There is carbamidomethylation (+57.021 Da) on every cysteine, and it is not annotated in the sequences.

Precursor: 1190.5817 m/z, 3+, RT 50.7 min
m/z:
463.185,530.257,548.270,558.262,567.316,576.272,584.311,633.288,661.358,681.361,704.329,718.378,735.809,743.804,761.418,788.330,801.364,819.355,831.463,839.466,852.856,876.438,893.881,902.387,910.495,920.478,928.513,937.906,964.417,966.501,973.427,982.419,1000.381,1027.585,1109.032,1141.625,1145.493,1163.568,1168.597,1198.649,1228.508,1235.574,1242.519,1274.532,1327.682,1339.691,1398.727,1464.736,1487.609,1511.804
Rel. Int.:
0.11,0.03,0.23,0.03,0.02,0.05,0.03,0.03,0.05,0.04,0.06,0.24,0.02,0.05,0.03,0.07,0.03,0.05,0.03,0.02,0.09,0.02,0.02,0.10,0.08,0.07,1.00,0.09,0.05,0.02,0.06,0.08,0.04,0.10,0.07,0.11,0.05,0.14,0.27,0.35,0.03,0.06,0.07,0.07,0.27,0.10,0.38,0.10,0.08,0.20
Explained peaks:
548.27: y(5)
661.36: y(6)
718.38: y(7)
831.46: y(8)
928.51: y(9)
1027.59: y(10)
1141.63: y(11)
1198.65: y(12)
1327.68: y(13)
1398.73: y(14)
1511.80: y(15)
463.19: b(4)
576.27: b(5)
633.29: b(6)
704.33: b(7)
819.36: b(8)
982.42: b(9)
1145.49: b(10)
1274.53: b(11)
530.26: y(5)-H2O
910.50: y(9)-H2O
839.47: y(17)-H2O 2+
558.26: b(5)-H2O
964.42: b(9)-H2O
567.32: int. PIGIGE
Candidates:
1. DTVM[Oxidation]LGADYYETEAEVAALLAEGNVPIGIGENTK [almost certain, 99%]
Modified residues: oxidation on M4
Elemental formula: C155H245N37O57S
Bond coverage: 19 of 33
Source protein: Glucose-1-phosphate adenylyltransferase large subunit 1, chloroplastic (ADG2, P55229)
Location: 434-467
Species: Arabidopsis thaliana
Measured neutral mass: 3568.723 Da

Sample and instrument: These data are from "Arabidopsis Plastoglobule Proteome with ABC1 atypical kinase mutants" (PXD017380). Organism of origin: Arabidopsis thaliana. Conditions of this sample: strain: Col-0; time: 2.5 weeks growth; medium: soil, 16 hour photoperiod. Digest: trypsin. Acquisition instrument: Q Exactive.